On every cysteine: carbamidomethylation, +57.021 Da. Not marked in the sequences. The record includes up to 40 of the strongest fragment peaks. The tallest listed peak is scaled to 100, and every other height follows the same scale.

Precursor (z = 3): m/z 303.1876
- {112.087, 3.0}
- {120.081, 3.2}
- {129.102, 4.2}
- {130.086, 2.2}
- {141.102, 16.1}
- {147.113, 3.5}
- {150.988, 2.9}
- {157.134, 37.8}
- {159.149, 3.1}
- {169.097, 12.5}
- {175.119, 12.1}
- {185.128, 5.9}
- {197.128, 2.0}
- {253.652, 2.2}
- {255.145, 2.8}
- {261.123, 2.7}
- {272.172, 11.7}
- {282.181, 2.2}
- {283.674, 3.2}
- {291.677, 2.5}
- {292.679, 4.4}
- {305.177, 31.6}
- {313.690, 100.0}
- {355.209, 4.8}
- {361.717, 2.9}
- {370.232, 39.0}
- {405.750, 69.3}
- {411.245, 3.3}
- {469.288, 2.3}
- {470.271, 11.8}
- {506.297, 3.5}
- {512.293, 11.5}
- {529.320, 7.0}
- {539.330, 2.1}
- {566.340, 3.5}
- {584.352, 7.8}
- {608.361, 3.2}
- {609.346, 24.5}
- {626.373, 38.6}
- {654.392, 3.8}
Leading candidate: PALPTRPR
ID confidence: very high, 99%
PTMs: none
Theoretical neutral mass: 906.5399 Da
Mass error: +1.1 ppm
Cleavages seen: 6 of 7
Taxon: Homo sapiens
Residues the ladder does not order: T5-R6
Peak identities:
- 313.690: y(5)++
- 405.750: y(7)++
- 370.232: y(6)++
- 626.373: y(5)
- 157.134: AL-CO internal
- 305.177: y(5)-NH3++
- 609.346: y(5)-NH3
- 141.102: a(2)
- 169.097: b(2)
- 175.119: y(1)
- 272.172: y(2)
- 512.293: y(4)-NH3
- 529.320: y(4)
- 185.128: AL internal
- 355.209: PTR internal
- 411.245: y(3)-NH3
- 608.361: y(5)-H2O
- 112.087: Imm-R-NH3
- 361.717: y(6)-NH3++
- 255.145: y(2)-NH3
- 282.181: b(3)

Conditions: Origin (species): Homo sapiens. Recorded for this sample: clinical group: histologically normal; time: adult; material: spinal cord; extract: SDS-PAGE gel protein fractionation; method: gel fractionation, LTQ Orbitrap Elite; fraction: 08. Proteolysis: trypsin. Fragmentation technique: HCD.